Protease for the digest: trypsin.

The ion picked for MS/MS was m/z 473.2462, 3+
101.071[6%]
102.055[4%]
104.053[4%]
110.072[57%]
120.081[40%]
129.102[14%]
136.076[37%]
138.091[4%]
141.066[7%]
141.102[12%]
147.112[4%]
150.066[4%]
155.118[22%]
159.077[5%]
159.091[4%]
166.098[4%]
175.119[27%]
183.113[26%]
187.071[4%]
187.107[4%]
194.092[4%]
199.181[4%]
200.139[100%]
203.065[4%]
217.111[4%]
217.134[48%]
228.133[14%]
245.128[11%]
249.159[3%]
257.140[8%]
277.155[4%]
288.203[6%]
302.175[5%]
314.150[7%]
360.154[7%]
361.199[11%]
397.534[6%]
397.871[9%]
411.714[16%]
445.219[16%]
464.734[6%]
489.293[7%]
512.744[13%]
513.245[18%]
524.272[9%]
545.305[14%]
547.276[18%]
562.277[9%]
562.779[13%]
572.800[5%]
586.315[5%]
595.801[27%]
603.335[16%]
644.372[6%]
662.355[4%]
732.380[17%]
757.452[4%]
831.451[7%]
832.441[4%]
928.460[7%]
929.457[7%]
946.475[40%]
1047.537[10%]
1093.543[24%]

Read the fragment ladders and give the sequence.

Precursor record: m/z 473.2462 | charge 3+ | neutral mass 1416.717 Da.

y series, C-terminal end first, starting from the mass of water plus a proton (19.018):
y1 175.119: +156.101 = R
y2 361.199: +186.080 = W
y3 489.293: +128.094 = K
y4 603.335: +114.042 = N
y5 732.380: +129.045 = E
y6 831.451: +99.071 = V
y7 946.475: +115.024 = possibly D
y8 1093.543: +147.068 = F
Whole peptide (MH+) minus the last y ion: 324.18 = residues not identified by this step

So far the sequence reads [gap 324.18]F[gap 115.024]VENKWR, with masses in place of the unread parts.

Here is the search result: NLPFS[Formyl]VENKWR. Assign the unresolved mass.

324.18 Da is NLP, whose residues add up to 324.180.
115.024 Da is S[Formyl], whose residues add up to 115.027.
Total: 1416.715 Da calculated, 1416.717 Da from the precursor.

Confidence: 0.90
Assignments: 102.055 (Imm-E), 120.081 (Imm-F), 159.091 (Imm-W), 175.119 (y1), 200.139 (a2), 217.134 (internal-PF-CO), 228.133 (b2), 245.128 (internal-PF), 302.175 (y4++), 360.154 (internal-PFS[Formyl]), 361.199 (y2), 397.534 (y9+++), 397.871 (y9+++ isotope), 464.734 (y7-H2O++), 489.293 (y3), 547.276 (y8++), 586.315 (y4-NH3), 595.801 (y9++), 603.335 (y4), 732.380 (y5), 831.451 (y6), 928.460 (y7-H2O), 929.457 (y7-NH3), 946.475 (y7), 1093.543 (y8)